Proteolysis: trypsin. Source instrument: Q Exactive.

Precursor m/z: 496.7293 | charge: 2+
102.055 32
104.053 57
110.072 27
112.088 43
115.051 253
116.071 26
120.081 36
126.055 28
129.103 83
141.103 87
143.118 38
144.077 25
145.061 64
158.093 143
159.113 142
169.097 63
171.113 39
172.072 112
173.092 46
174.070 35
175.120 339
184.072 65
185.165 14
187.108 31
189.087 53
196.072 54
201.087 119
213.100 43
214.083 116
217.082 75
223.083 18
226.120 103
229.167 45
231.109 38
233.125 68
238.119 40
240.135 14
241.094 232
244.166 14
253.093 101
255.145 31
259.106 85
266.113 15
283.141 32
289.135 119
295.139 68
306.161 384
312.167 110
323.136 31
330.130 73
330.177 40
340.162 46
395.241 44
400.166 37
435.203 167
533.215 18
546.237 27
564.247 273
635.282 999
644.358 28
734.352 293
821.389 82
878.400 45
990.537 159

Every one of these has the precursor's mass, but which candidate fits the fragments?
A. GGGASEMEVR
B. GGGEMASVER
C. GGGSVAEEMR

C fits best. b and y ion matches: 5 for A, 5 for B and 11 for C.

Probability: 0.99
Assignments: 175.120 y1, 306.161 y2, 435.203 y3, 564.247 y4, 635.282 y5, 734.352 y6, 821.389 y7, 878.400 y8, 115.051 b2, 172.072 b3, 259.106 b4, 158.093 y1-NH3, 289.135 y2-NH3, 546.237 y4-H2O, 241.094 b4-H2O, 340.162 b5-H2O, 144.077 a3, 231.109 a4, 143.118 int(VA-CO), 145.061 int(GS), 159.113 int(SV-CO), 169.097 int(SV-H2O), 171.113 int(VA), 173.092 int(AE-CO), 187.108 int(SV), 201.087 int(AE), 330.130 int(AEE), 102.055 E immonium, 104.053 M immonium, 112.088 R-NH3 immonium